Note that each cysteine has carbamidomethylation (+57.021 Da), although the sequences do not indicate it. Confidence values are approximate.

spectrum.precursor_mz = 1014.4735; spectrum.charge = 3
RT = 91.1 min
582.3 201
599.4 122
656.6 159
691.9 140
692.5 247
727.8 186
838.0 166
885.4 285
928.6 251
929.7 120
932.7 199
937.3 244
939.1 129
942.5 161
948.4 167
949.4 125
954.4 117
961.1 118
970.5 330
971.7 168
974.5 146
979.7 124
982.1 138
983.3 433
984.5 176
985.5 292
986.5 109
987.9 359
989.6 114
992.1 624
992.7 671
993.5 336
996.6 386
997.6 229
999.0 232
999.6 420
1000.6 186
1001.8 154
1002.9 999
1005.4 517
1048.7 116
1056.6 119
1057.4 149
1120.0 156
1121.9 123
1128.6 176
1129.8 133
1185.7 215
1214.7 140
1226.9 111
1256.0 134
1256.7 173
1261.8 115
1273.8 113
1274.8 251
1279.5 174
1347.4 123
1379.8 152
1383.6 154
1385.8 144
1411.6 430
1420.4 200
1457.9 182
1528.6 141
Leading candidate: QIDQEK[Glutaryl]SELQASLEEAEASLEHEEGK
Assignment confidence: 30%
Fragment matches:
ion	m/z
y5	599.4
y8	928.6
y9	999.6
y10	1128.6
y18++	985.5
y21++	1214.7
y22++	1279.5
b9	1185.7
y5-NH3	582.3
b18-H2O++	1048.7
y8 13C	929.7
y9 13C	1000.6

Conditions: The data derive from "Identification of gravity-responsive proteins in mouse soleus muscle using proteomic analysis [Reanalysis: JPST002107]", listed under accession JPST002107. Derived from Mus musculus. Recorded for this sample: strain: C57BL/6J; material: soleus muscle; treatment: hindlimb unloading. Proteolysis was carried out with trypsin. Tandem mass spectra were obtained on LTQ Orbitrap Elite. Fragments were measured at unit resolution, so match them within 0.5 m/z.